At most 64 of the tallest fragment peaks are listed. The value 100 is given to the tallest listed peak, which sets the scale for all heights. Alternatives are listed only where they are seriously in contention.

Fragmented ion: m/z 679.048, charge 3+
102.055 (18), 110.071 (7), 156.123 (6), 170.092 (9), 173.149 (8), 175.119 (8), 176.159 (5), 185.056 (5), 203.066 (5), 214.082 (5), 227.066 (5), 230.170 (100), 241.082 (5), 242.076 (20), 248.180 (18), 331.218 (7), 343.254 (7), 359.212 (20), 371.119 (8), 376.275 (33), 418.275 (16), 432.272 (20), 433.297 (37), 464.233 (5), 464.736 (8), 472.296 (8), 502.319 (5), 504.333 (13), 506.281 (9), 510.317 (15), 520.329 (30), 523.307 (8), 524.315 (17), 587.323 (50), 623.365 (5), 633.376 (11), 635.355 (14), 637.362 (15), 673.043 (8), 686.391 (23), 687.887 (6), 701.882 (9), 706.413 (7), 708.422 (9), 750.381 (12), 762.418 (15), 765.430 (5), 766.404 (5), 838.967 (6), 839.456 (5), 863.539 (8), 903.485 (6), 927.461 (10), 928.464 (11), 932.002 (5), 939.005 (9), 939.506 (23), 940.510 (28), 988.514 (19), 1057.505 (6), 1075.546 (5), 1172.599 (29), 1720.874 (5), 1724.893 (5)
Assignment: (tmt)-EFK(tmt)PSPEEEQK(tmt)
Posterior probability: 99%
Modifications: a TMT 6/10/11-plex tag on the N-terminus, a TMT 6/10/11-plex tag on K3 and a TMT 6/10/11-plex tag on K11 | Theoretical neutral mass: 2034.1242 Da | Share of listed intensity explained: 43% | Cleavages seen: 9 of 10 | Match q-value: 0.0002 | Observed mass: 2034.122 Da | Order not fixed by the main ion series: P6-E7
Assigned peaks:
ion	m/z
immonium E	102.055
intact tag	230.170
a1	331.218
b1	359.212
y1	376.275
b3 2+	432.272
y2	504.333
b2	506.281
b5 2+	524.315
y3	633.376
b7 2+	637.362
precursor-H2O 3+	673.043
b8 2+	701.882
y4	762.418
y9 2+	765.430
b9 2+	766.404
y10 2+	838.967
b3	863.539
y6	988.514
y7	1075.546
y8	1172.599

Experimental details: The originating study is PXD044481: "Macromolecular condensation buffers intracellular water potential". The sample was taken from Mus musculus. Experimental condition: material: primary lung fibroblasts; tmt channels: control, hypoosmotic, hyperosmotic, low temperature, high temperature (duplicates) mixed in one run. Protease: trypsin. Instrument used: Q Exactive. Fragmentation used: HCD.